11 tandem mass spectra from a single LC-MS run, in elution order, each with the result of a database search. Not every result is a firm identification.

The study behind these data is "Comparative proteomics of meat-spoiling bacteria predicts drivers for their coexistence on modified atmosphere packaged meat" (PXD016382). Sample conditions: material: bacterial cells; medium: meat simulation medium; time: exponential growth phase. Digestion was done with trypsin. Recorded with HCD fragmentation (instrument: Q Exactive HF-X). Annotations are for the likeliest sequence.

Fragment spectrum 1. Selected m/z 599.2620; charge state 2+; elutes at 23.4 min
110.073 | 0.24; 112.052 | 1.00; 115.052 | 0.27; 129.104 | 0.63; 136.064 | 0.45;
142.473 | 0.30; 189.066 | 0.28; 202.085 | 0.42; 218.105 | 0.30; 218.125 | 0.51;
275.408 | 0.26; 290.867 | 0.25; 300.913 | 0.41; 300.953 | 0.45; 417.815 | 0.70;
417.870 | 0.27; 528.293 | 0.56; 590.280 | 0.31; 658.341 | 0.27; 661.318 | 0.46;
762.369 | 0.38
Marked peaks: nothing assigned
Suggested sequence: no reliable match

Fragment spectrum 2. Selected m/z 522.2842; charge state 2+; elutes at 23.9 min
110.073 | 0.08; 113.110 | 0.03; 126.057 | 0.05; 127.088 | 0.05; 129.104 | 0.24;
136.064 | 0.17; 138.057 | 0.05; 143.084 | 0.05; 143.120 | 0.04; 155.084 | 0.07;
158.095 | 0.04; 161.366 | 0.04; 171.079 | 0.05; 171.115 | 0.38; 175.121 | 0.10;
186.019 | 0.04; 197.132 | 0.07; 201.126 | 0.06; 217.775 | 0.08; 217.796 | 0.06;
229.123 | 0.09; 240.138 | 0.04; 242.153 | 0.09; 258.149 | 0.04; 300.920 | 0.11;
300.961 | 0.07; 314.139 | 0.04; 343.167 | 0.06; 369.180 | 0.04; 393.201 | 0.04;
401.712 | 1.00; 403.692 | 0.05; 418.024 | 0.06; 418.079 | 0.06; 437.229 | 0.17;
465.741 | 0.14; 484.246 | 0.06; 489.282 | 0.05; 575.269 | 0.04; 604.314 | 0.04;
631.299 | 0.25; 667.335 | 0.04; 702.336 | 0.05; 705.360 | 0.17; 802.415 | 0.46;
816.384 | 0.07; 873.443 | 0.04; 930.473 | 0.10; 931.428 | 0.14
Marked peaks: 401.712 -> y7++ | 802.415 -> y7 | 171.115 -> b2 | 437.229 -> y8++ | 705.360 -> y6 | 465.741 -> y9++ | 930.473 -> y9 | 175.121 -> y1 | 242.153 -> b3 | 489.282 -> y4 | 143.120 -> a2 | 393.201 -> y7-NH3++ | 604.314 -> y5 | 314.139 -> int(PTD) | 158.095 -> y1-NH3
Suggested sequence: LGAPTDDAKR [very strong, 99%]

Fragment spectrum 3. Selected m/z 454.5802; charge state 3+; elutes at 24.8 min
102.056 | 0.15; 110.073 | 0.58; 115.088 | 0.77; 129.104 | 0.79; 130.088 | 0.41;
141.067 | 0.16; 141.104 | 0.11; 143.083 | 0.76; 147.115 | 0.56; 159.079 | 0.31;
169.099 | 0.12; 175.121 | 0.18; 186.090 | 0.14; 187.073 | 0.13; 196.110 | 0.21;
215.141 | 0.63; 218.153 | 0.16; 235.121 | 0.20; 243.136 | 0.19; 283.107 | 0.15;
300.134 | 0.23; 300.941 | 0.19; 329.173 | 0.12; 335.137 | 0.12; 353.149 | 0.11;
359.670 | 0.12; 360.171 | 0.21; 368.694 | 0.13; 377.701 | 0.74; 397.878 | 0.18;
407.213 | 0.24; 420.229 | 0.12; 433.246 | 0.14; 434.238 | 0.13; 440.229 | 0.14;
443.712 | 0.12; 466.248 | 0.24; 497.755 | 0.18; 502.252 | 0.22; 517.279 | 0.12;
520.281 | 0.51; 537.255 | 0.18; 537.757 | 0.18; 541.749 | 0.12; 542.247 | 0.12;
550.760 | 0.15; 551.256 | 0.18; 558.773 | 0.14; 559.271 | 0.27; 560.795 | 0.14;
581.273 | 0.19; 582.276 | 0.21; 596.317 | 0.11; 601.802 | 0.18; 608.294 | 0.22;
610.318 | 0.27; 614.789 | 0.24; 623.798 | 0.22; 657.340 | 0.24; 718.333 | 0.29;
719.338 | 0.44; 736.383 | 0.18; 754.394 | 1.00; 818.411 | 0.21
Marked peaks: nothing assigned
Suggested sequence: none found

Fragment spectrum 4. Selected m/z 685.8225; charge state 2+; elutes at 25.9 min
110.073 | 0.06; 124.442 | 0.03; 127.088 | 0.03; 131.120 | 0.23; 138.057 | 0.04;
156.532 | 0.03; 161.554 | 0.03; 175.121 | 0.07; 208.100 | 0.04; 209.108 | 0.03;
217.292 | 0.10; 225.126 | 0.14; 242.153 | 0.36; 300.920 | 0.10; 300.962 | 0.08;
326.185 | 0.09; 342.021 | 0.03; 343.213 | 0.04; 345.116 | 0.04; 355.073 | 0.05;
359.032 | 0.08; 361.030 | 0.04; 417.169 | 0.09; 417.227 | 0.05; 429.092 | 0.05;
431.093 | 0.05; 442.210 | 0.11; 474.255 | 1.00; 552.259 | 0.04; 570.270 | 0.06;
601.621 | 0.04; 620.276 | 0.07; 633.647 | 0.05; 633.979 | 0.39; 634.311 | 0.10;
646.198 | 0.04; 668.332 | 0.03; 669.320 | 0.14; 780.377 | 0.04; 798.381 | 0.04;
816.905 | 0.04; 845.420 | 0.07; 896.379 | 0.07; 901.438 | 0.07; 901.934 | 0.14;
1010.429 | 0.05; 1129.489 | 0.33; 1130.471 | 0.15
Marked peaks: 242.153 -> b2 | 1129.489 -> y10 | 225.126 -> b2-NH3 | 442.210 -> y4 | 620.276 -> y11-H2O++ | 570.270 -> y5 | 110.073 -> imm(H) | 798.381 -> y7 | 552.259 -> y5-H2O | 780.377 -> y7-H2O
Suggested sequence: IQSDEEVQHANT [strong, 90%]

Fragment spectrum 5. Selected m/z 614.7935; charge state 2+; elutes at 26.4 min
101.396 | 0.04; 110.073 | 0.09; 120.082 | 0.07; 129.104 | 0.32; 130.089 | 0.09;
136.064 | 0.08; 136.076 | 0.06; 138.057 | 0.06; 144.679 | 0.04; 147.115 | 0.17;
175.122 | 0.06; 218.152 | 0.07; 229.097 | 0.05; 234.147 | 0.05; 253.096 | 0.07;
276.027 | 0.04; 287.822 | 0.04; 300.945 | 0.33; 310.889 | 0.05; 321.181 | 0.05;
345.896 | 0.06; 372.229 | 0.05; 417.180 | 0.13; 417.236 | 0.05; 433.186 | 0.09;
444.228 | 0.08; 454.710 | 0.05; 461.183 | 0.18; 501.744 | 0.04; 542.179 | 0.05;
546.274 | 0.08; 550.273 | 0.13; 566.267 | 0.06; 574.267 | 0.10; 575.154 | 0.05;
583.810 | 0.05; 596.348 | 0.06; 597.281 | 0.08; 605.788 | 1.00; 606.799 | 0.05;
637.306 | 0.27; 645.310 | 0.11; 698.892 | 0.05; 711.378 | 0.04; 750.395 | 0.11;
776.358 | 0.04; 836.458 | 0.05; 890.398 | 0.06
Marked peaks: 605.788 -> prec-H2O++ | 129.104 -> y1-H2O | 637.306 -> y6 | 461.183 -> b4-H2O | 147.115 -> y1 | 550.273 -> y10++ | 645.310 -> b6-H2O | 750.395 -> y7 | 574.267 -> b5-H2O | 130.089 -> y1-NH3 | 110.073 -> imm(H) | 444.228 -> y8++ | 253.096 -> int(DH) | 890.398 -> b8-H2O | 566.267 -> y5 | 321.181 -> y3 | 234.147 -> y2 | 454.710 -> b8++ | 776.358 -> b7-H2O | 501.744 -> y9++
Suggested sequence: EPDHIAMNSSK [very strong, 99%]

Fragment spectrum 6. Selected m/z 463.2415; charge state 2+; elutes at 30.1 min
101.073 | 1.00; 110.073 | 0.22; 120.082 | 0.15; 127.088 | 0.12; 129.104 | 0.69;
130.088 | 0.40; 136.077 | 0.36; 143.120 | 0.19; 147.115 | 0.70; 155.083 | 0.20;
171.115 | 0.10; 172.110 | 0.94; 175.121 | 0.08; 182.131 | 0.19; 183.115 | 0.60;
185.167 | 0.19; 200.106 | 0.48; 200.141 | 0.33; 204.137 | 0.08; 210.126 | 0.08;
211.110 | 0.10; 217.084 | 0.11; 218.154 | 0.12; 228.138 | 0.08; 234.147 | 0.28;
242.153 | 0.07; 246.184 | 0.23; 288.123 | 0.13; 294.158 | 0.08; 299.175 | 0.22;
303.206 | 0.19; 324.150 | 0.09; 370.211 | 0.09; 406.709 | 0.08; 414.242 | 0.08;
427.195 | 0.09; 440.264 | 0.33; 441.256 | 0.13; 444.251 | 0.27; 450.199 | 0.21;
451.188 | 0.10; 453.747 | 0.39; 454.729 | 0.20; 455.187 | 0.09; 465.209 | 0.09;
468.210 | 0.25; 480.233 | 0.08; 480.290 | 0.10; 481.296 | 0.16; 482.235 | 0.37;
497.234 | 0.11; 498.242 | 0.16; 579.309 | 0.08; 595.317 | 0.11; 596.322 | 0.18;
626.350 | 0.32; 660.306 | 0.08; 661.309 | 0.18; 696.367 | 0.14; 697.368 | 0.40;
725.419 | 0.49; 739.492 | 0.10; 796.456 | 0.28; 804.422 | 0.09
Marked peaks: nothing assigned
Suggested sequence: unassigned

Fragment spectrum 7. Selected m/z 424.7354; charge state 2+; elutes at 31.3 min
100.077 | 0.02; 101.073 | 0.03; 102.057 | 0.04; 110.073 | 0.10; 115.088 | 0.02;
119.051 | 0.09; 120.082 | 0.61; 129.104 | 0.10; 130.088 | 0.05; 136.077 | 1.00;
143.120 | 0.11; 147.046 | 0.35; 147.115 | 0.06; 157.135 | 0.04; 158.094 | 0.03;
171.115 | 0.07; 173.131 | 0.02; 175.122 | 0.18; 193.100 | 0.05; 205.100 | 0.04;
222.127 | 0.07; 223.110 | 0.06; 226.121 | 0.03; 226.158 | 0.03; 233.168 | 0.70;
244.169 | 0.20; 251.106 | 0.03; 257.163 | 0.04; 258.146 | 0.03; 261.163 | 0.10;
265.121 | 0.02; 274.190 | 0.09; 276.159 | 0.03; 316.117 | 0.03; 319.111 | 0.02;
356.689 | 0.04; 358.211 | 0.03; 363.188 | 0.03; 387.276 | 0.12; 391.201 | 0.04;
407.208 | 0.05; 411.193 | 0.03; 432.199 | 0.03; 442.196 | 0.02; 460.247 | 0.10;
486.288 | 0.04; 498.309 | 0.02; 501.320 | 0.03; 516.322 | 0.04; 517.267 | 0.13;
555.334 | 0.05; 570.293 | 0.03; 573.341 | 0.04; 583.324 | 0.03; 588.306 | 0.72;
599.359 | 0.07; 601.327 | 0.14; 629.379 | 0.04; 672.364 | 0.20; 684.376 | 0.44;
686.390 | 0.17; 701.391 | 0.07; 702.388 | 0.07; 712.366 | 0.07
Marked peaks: 588.306 -> y5 | 233.168 -> a2 | 120.082 -> imm(F) | 244.169 -> y2 | 261.163 -> b2 | 129.104 -> y1-H2O | 701.391 -> y6 | 147.115 -> y1 | 130.088 -> y1-NH3 | 102.057 -> imm(E) | 570.293 -> y5-H2O | 358.211 -> y3 | 226.158 -> y2-H2O | 442.196 -> int(TENP)
Suggested sequence: FLTENPK [moderate, 75%]

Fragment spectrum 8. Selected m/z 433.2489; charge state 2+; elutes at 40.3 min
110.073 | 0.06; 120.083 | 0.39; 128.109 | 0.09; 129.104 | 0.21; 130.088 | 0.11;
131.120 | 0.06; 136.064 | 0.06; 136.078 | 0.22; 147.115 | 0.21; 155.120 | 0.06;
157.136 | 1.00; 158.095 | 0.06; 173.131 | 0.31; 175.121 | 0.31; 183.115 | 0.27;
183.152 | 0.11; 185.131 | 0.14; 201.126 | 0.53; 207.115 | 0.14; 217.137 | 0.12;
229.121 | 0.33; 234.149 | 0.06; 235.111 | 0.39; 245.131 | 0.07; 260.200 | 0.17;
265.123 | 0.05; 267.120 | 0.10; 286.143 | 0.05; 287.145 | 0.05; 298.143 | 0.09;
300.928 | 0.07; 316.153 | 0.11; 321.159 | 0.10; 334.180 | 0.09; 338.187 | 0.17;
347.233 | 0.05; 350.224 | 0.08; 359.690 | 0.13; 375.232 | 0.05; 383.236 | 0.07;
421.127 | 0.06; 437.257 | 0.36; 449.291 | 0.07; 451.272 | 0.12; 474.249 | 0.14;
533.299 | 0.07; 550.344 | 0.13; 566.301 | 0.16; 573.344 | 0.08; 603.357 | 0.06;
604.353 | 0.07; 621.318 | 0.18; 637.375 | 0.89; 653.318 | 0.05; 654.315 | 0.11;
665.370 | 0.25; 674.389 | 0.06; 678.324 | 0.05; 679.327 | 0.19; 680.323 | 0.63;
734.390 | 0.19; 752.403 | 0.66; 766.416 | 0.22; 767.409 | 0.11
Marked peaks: 637.375 -> y5 | 752.403 -> y6 | 201.126 -> a2 | 437.257 -> y3 | 229.121 -> b2 | 175.121 -> y1 | 136.078 -> imm(Y) | 734.390 -> y6-H2O | 338.187 -> y2 | 550.344 -> y4 | 316.153 -> b3 | 321.159 -> y2-NH3 | 298.143 -> b3-H2O | 158.095 -> y1-NH3
Suggested sequence: LDSLVYR [strong, 90%]

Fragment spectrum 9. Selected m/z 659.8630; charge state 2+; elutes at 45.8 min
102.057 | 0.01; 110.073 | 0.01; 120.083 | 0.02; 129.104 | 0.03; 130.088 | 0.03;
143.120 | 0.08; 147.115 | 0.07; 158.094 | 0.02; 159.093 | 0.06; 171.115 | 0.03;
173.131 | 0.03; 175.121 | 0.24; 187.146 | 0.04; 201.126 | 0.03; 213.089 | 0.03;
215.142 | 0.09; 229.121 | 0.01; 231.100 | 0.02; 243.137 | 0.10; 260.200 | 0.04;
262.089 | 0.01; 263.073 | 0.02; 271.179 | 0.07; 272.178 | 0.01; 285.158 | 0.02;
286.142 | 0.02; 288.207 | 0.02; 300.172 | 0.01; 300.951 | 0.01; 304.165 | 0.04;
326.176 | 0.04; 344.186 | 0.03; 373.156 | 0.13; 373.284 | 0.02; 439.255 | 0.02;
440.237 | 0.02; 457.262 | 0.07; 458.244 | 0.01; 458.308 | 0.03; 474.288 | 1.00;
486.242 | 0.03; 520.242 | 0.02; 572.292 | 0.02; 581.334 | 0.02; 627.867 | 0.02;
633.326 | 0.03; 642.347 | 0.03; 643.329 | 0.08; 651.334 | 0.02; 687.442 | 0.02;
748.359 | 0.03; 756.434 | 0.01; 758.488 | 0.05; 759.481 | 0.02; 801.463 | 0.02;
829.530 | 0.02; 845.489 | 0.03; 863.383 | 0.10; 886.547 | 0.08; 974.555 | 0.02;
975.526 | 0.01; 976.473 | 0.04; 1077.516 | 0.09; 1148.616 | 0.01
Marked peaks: nothing assigned
Suggested sequence: unassigned

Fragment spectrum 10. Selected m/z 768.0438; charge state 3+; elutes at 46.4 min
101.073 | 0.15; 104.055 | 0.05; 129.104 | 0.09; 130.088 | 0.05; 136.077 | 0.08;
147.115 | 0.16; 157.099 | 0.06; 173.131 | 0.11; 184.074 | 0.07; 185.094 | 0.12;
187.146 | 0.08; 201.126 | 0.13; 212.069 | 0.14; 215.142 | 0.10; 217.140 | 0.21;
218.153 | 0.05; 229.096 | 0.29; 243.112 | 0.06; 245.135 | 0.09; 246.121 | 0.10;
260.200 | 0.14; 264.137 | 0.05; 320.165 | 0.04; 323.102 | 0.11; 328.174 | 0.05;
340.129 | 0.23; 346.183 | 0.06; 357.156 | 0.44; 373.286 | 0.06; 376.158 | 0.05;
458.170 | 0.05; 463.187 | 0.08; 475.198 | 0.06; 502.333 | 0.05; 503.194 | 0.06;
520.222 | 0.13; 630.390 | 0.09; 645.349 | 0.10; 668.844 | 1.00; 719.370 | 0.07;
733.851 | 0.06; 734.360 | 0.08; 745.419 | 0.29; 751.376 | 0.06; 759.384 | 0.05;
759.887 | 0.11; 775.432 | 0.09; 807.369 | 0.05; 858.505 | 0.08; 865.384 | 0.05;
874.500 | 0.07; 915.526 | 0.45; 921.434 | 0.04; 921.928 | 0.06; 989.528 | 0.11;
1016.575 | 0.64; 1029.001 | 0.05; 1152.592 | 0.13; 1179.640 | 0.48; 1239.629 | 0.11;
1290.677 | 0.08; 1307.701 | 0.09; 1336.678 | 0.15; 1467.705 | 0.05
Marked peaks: nothing assigned
Suggested sequence: no peptide assigned

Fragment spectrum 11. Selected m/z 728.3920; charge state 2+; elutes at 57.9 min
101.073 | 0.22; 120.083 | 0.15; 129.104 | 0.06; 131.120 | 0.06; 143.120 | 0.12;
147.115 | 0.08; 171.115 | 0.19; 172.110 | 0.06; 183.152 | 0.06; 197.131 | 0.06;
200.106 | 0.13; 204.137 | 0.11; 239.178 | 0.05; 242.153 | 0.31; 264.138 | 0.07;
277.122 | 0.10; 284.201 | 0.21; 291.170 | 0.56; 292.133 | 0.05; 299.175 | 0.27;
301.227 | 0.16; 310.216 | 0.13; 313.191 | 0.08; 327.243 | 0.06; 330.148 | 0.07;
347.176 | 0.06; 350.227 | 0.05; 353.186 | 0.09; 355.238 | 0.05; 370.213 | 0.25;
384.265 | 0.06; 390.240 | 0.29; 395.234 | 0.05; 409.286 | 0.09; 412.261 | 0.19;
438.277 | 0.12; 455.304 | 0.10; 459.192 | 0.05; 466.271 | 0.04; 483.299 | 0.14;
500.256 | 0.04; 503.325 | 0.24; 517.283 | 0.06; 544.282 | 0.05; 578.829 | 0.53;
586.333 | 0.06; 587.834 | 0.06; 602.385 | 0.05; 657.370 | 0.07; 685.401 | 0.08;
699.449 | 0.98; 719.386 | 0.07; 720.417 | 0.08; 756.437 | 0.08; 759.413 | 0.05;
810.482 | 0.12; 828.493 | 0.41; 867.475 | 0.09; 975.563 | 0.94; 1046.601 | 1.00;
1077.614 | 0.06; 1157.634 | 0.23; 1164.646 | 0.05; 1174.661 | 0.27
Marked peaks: 101.073 -> a1 | 120.083 -> imm(F) | 867.475 -> y7 | 147.115 -> y1 | 719.386 -> prec-H2O++ | 264.138 -> a2 | 1077.614 -> y9 | 129.104 -> y1-H2O | 459.192 -> b4-NH3 | 1164.646 -> y10 | 292.133 -> b2
Suggested sequence: QYSPIFVTEMIK [weak, 60%]